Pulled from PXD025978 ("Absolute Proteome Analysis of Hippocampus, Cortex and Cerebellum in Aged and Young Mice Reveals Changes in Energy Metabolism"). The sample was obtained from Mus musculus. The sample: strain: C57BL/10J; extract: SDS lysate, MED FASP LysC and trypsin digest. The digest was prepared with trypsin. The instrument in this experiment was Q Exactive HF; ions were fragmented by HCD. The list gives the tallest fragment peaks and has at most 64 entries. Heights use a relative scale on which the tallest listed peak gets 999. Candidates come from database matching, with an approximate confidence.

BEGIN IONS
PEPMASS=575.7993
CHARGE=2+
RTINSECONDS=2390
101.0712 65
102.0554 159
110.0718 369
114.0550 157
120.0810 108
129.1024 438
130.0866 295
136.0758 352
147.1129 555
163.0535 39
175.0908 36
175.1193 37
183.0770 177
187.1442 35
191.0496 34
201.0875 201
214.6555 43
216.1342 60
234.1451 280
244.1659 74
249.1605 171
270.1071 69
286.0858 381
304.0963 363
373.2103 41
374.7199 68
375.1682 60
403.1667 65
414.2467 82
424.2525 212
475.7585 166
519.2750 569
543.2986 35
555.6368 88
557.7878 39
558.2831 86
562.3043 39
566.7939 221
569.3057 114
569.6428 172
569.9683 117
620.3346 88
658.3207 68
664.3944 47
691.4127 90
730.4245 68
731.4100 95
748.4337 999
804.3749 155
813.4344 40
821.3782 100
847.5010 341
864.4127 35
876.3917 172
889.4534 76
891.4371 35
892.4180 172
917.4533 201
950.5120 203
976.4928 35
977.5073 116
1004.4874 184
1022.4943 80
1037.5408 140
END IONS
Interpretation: [+42.0106]-ASCVGSRTLSK (prob. 99%)
Elemental formula: C46H83N15O17S; Calculated mass: 1149.5812 Da; Residues whose order the peaks leave open: S6-T8
Interpreted peaks:
y7+: 748.4337
y10++: 519.2750
y1+: 147.1129
y1-H2O+: 129.1024
b3-H2O+: 286.0858
b3+: 304.0963
y8+: 847.5010
y1-NH3+: 130.0866
y2+: 234.1451
p-H2O++: 566.7939
y8++: 424.2525
y9+: 950.5120
b2+: 201.0875
b9+: 917.4533
b10+: 1004.4874
b2-H2O+: 183.0770
y9++: 475.7585
b1+: 114.0550
b8+: 804.3749
y10+: 1037.5408
y7-NH3+: 731.4100
y6+: 691.4127
a9+: 889.4534
y7++: 374.7199
y7-H2O+: 730.4245
b4+: 403.1667
y2-H2O+: 216.1342
a4+: 375.1682
internal SC-CO: 163.0535
a10+: 976.4928
internal SC: 191.0496